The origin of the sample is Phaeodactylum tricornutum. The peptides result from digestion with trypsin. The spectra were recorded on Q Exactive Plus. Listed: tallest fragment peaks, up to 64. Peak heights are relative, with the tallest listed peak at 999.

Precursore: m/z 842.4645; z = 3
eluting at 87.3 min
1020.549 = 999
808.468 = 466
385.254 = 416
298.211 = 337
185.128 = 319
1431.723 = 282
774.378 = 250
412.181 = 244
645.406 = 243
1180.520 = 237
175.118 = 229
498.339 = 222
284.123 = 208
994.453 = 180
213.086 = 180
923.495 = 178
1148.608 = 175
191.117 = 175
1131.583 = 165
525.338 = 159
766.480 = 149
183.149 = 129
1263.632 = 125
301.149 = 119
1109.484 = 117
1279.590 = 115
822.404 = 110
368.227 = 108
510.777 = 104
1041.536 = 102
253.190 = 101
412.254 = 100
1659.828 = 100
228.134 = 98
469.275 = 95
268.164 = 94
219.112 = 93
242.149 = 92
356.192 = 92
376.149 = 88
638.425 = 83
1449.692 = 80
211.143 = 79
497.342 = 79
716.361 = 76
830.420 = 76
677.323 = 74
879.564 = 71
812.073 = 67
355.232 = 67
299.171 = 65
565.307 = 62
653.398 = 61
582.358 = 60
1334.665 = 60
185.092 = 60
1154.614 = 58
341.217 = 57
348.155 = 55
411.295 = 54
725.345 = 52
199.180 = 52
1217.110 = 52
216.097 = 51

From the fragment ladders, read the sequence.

At charge 3+, a precursor m/z of 842.4645 gives a neutral mass of 2524.372 Da.

y-ion series, C-terminus onward, starting at 19.018 (water plus a proton):
y1 175.118: +156.100 = R
y3 385.254: +210.136 = a gap that may be L/I + P (this step gives no order)
y4 498.339: +113.085 = L/I
y5 645.406: +147.067 = F
y6 808.468: +163.062 = Y
y7 923.495: +115.027 = D
y8 1020.549: +97.054 = P
y9 1148.608: +128.059 = Q
y10 1263.632: +115.024 = D
y11 1334.665: +71.033 = A
y12 1431.723: +97.058 = P
From the last y ion to the whole peptide (MH+): 1093.66 = an unread stretch

We read the b series from the N-terminus, starting from a proton (1.007):
b2 185.128: +184.121 = a gap that may be A + L/I (this step gives no order)
b3 298.211: +113.083 = L/I
b4 411.295: +113.084 = L/I
b? 525.338: +114.043 = a gap consistent with N, or G + G
b? 638.425: +113.087 = L/I
b? 766.480: +128.055 = Q
b? 879.564: +113.084 = L/I

The complement of y 1431.723 lies 215.10 from b 879.564: a gap that may be N + T, or Q + S (this step gives no order)

These steps get as far as [184.121]LL[114.043]LQL[215.10]PADQPDYFL[210.136]R, leaving the gaps open. L stands for leucine or isoleucine, which have the same mass.

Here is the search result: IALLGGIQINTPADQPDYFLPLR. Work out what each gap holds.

The gap of 184.121 is IA, calculated 184.121.
The gap of 114.043 is GG, calculated 114.043.
The gap of 215.10 is NT, calculated 215.091.
The gap of 210.136 is PL, calculated 210.137.
Peptide mass: 2524.369 Da (calculated).

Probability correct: 0.99
Interpreted peaks: y1 175.118, y3 385.254, y4 498.339, y5 645.406, y6 808.468, y7 923.495, y8 1020.549, y8(2+) 510.777, y9 1148.608, y10 1263.632, y11 1334.665, y12 1431.723, y12(2+) 716.361, b2 185.128, b3 298.211, b4 411.295, b6 525.338, b7 638.425, b8 766.480, b9 879.564, y3-17 368.227, y9-17 1131.583, a6 497.342, int(LP-28) 183.149, int(PD-28) 185.092, int(LP) 211.143, int(PD) 213.086, int(NT) 216.097, int(IN) 228.134, int(IQ) 242.149, int(PAD) 284.123, int(GIQ) 299.171, int(LLGG) 341.217, int(IQI) 355.232, int(QIN) 356.192, int(PDY) 376.149, int(PADQ) 412.181, int(GIQI) 412.254, int(IQIN) 469.275